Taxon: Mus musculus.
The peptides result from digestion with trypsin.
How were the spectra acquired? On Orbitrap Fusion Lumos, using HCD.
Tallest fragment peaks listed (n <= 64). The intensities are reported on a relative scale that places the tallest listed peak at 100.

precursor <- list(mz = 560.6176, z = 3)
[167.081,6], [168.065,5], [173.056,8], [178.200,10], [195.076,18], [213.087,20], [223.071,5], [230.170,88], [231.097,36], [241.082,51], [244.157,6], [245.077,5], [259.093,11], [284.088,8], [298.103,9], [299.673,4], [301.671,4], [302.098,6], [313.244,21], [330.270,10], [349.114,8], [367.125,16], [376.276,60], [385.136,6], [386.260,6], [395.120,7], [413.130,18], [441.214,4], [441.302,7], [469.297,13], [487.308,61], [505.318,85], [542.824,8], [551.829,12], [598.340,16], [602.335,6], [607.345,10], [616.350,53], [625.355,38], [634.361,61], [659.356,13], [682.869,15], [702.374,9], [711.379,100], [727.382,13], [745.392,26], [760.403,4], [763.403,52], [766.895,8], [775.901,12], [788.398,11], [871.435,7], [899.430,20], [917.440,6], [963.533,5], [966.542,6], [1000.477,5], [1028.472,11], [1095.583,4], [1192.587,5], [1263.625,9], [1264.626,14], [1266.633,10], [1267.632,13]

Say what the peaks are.
y1	376.276
y2	505.318
y3	634.361
y4	763.403
y6^2	625.355
y7^2	682.869
y8^2	711.379
y9^2	775.901
b2	259.093
b6	917.440
y2-H2O	487.308
y2-H2O^2	244.157
y3-H2O	616.350
y4-H2O	745.392
y5-H2O^2	551.829
y8-H2O^2	702.374
y9-H2O^2	766.895
b2-H2O	241.082
b3-H2O	298.103
b4-H2O	413.130
b6-H2O	899.430
b7-H2O	1028.472
a2	231.097
GD internal	173.056
DE internal	245.077
EGD-H2O internal	284.088
EGD internal	302.098
DEK[+229.1629] internal	602.335
GDEK[+229.1629] internal	659.356
cleaved tag	230.170

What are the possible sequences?
EEGDEK[+229.1629]EEEK[+229.1629] - 99%